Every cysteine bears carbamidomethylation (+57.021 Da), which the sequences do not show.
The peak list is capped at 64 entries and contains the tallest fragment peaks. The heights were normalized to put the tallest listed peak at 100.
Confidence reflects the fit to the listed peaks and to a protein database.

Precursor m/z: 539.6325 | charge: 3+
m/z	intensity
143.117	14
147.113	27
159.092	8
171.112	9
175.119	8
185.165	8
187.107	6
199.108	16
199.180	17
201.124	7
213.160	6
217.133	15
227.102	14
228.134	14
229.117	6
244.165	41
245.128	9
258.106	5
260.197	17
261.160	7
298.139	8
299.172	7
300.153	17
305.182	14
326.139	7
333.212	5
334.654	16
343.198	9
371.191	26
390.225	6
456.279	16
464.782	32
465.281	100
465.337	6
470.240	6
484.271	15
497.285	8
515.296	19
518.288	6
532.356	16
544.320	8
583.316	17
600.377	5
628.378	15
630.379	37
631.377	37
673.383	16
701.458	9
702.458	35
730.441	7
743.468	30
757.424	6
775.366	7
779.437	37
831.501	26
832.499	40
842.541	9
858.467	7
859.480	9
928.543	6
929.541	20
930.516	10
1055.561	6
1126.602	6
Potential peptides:
  VQSSNTSAVLADAIIK, fairly confident, 90%
Mods: none
Molecular formula: C69H121N19O25
Error: -1.5 ppm
Matched intensity: 15%
Backbone bonds with an ion: 6 of 15
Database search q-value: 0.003
Source protein: Uncharacterized protein (B9G79_15905, A0A1Z3NDL1)
Precursor neutral mass: 1615.876 Da
Order not shown by the fragments: V1-Q2, S3-A8, A11-I14
Peak annotations: 630.379: y6 | 743.468: y7 | 147.113: y1 | 260.197: y2 | 228.134: b2 | 842.541: y8 | 298.139: b3-17 | 775.366: b8

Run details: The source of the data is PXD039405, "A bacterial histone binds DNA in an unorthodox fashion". The sample: organism: Bdellovibrio bacteriovorus; material: cells; extract: whole cell extract; method: Q Exactive, HCD, 120 min gradient. Digestion was done with trypsin. Fragmented using HCD.